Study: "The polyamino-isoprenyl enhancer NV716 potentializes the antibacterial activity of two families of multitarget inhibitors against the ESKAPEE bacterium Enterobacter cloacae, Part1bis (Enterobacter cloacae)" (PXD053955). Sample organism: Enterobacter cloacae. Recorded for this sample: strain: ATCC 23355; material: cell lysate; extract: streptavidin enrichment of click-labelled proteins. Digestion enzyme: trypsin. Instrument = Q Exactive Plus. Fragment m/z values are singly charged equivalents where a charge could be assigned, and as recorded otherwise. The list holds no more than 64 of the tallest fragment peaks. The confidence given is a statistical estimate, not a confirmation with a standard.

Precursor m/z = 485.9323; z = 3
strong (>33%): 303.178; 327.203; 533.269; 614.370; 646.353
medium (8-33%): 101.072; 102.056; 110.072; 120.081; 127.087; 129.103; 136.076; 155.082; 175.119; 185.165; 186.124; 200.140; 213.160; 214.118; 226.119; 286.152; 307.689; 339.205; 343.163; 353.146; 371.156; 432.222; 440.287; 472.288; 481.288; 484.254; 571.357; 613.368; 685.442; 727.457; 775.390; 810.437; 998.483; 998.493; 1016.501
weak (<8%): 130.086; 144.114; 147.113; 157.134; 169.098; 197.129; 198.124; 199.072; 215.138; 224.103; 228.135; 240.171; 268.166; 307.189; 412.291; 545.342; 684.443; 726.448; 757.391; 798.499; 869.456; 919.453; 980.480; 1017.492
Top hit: IVNLPGSEITEQR, high
PTMs: none
Chemical formula: C62H106N18O22
Calculated mass: 1454.7729 Da
Intensity explained: 60%
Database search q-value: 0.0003
Residues the ladder does not order: I1-V2, G6-S7
Fragment assignments: 533.269: y4, 646.353: y5, 303.178: y2, 327.203: b3, 175.119: y1, 185.165: a2, 1016.501: y9, 127.087: PG-CO internal, 102.056: Imm-E, 432.222: y3, 200.140: NL-CO internal, 213.160: b2, 214.118: VN internal, 810.437: b8, 371.156: PGSE internal, 440.287: b4, 998.493: y9-H2O, 186.124: VN-CO internal, 775.390: y6, 155.082: PG internal, 286.152: y2-NH3, 101.072: Imm-Q, 919.453: y8, 197.129: IT-H2O internal, 215.138: IT internal, 268.166: LPG internal, 412.291: a4, 228.135: NL internal, 757.391: y6-H2O